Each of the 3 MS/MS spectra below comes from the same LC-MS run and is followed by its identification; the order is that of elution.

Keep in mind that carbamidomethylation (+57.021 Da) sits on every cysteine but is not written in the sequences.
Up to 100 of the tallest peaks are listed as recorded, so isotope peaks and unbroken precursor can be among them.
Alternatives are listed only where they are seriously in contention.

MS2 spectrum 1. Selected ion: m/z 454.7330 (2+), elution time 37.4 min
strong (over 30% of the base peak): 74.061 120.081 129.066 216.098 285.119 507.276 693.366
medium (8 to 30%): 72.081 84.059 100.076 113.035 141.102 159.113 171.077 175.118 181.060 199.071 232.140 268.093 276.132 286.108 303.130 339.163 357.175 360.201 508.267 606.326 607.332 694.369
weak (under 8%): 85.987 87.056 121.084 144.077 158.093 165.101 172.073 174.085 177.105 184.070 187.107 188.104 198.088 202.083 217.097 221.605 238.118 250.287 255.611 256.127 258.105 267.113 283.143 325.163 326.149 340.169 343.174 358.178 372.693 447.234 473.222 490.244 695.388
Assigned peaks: y(1) (175.118), y(2) (232.140), y(3) (360.201), y(4) (507.276), y(5) (606.326), y(6) (693.366), b(2) (216.098), b(3) (303.130), y(1)-NH3 (158.093), y(3)-NH3 (343.174), y(4)-NH3 (490.244), b(2)-H2O (198.088), b(2)-NH3 (199.071), b(3)-H2O (285.119), b(3)-NH3 (286.108), a(1) (74.061), a(2) (188.104), SV-CO internal (159.113), NS-H2O internal (184.070), SV internal (187.107), NS internal (202.083), FQ internal (276.132), V immonium (72.081), N immonium (87.056), F immonium (120.081), F immonium iso1 (121.084), y(5) iso1 (607.332), y(6) iso1 (694.369)
Rank 1: TNSVFQGR (0.99)

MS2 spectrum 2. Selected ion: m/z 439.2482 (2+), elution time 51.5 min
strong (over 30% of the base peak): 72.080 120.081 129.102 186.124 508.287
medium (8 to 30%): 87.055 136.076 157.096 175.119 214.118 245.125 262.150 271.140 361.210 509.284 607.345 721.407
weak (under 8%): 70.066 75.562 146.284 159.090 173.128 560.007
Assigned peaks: y(1) (175.119), y(2) (262.150), y(4) (508.287), y(5) (607.345), y(6) (721.407), y(6)^2 (361.210), b(2) (157.096), b(3) (271.140), y(2)-NH3 (245.125), a(2) (129.102), VN-CO internal (186.124), VN internal (214.118), V immonium (72.080), N immonium (87.055), F immonium (120.081)
Rank 1: GVNVFVSR (0.99)

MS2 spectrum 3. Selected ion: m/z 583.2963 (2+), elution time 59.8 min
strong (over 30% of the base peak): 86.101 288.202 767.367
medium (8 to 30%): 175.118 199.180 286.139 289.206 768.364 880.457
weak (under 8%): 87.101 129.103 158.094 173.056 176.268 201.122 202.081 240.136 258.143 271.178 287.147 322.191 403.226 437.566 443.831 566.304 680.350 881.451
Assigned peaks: y(1) (175.118), y(2) (288.202), y(3) (403.226), y(4) (566.304), y(6) (767.367), y(7) (880.457), b(2) (173.056), b(3) (286.139), y(1)-NH3 (158.094), y(2)-NH3 (271.178), a(3) (258.143), IS internal (201.122), SN internal (202.081), y(2) iso1 (289.206), y(6) iso1 (768.364)
Rank 1: GDIISNYDIR (0.99)

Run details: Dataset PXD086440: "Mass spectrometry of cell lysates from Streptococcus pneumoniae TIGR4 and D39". Species listed for the study: Streptococcus pneumoniae TIGR4 and Streptococcus pneumoniae D39. Cell lysates of Streptococcus pneumoniae strains TIGR4, a TIGR4 prp deletion mutant and D39 were fractionated by size-exclusion chromatography to identify an unknown protease. Protein bands from SDS-PAGE of the collected fractions were excised and identified by LC-MS/MS. Proteins were proteolysed with trypsin. Instrument used: Q Exactive HF.